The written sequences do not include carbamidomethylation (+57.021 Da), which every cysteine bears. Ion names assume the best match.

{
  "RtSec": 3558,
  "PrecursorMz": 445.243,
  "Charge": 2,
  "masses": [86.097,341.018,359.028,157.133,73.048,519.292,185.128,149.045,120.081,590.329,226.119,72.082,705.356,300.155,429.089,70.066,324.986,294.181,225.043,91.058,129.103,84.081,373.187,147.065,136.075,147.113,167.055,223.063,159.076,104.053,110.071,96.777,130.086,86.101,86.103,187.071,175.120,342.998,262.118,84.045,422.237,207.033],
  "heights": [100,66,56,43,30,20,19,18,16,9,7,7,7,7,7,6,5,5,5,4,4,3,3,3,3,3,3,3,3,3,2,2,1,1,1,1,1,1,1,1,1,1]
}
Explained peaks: 147.113 [y1], 294.181 [y2], 422.237 [y3], 519.292 [y4], 590.329 [y5], 705.356 [y6], 185.128 [b2], 300.155 [b3], 129.103 [y1-H2O], 130.086 [y1-NH3], 157.133 [a2], 159.076 [internal AD-CO], 187.071 [internal AD], 226.119 [internal PQ], 373.187 [internal PQF], 70.066 [Imm-P], 84.045 [Imm-Q-NH3], 84.081 [Imm-K-NH3], 86.097 [Imm-L/I], 120.081 [Imm-F]
Sequence: LADAPQFK
Confidence in the match: very high
Modifications: none; Theoretical neutral mass: 888.4705 Da; Intensity explained: 54%; Order not shown by the fragments: L1-A2

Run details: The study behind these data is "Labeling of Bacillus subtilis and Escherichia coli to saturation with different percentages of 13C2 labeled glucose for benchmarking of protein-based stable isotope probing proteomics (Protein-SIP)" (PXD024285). The study's record names Escherichia coli and Bacillus subtilis subsp. subtilis 6051-HGW. The sample: strain: K12; material: cells; medium: M9 minimal medium with glucose; treatment: glucose-2-13C labeling; dose: 0% 13C2 glucose (natural abundance). The protease here was trypsin. The fragmentation method was HCD, and the measurements were made on Q Exactive Plus.